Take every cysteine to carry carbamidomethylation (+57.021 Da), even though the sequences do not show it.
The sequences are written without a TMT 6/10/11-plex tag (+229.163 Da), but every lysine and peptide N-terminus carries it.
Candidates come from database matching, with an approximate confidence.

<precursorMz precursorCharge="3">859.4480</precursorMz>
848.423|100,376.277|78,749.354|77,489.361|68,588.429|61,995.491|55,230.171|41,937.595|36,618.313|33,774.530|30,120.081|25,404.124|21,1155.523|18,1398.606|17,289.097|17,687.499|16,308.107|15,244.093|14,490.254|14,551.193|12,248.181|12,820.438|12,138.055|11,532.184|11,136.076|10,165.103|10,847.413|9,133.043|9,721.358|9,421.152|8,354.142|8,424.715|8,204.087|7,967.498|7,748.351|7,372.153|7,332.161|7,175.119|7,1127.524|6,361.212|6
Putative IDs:
  MEQMVFCQDQIYSVVLK (confident)
Modified residues: only the fixed ones; Formula: C109[13C]8H188N24[15N]2O32S3; Mass error: -1.3 ppm; Cleavages seen: 14 of 16; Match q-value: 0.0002; Protein: Interferon-induced GTP-binding protein Mx2 (MX2, P20592); Protein positions: 574-590; Neutral mass: 2575.322 Da; Residues the ladder does not order: Q8-D9, Q10-I11
Fragment matches:
mz,ion
848.42,b5+
376.28,y1+
749.35,b4+
489.36,y2+
588.43,y3+
995.49,b6+
230.17,intact tag
937.60,y6+
618.31,b3+
774.53,y5+
120.08,imm F
404.12,CQD internal
1155.52,b7+
1398.61,b9+
289.10,CQ internal
687.50,y4+
308.11,FC internal
244.09,QD internal
490.25,b2+
551.19,FCQD internal
532.18,CQDQ internal
136.08,imm Y
133.04,imm C(cam)
721.36,a4+
967.50,a6+
372.15,QDQ internal
1127.52,a7+
361.21,b1+

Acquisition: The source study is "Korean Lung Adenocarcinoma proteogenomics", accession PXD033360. Organism of origin: Homo sapiens. Sample conditions: material: lung tissue; clinical group: never-smoker lung adenocarcinoma without EGFR or ALK alteration; extract: tryptic peptides, high-pH reversed-phase fraction, global proteome; fraction: 9. For digestion, trypsin was used. Instrument and fragmentation method: Q Exactive, HCD.